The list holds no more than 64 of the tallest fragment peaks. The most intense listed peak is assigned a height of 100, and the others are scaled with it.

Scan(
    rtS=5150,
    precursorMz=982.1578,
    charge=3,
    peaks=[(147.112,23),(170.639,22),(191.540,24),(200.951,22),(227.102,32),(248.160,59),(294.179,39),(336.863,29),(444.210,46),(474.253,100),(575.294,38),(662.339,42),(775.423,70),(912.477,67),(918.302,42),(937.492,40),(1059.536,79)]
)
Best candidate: SGAPPVSIDQTVSDFDGVIFHISTPETK
Est. probability: 0.90
Elemental formula: C131H202N32O45
Precursor mass error: +0.5 ppm
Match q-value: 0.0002
Protein's organism: Madurella mycetomatis
Precursor neutral mass: 2943.452 Da
Cleavage: one end was not made by the enzyme
Residues the ladder does not order: S1-I19, P25-E26
Explained peaks: {"y1": 147.112, "internal-PE": 227.102, "y2": 248.160, "internal-PPV": 294.179, "internal-SIDQ": 444.210, "y4": 474.253, "y5": 575.294, "y6": 662.339, "y7": 775.423, "y8": 912.477, "y9": 1059.536}

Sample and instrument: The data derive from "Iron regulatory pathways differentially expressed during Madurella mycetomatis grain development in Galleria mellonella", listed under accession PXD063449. The sample derives from Madurella mycetomatis. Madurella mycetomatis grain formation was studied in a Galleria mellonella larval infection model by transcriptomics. Experimental condition: strain: MM55; material: mycelia; treatment: iron limitation; time: 7 days; medium: iron-deplete yeast nitrogen base with glucose and glutamine, pH 6.5; extract: SDS lysate, FASP tryptic digest. Protein cleavage by trypsin. Instrument = Q Exactive; fragmentation = HCD.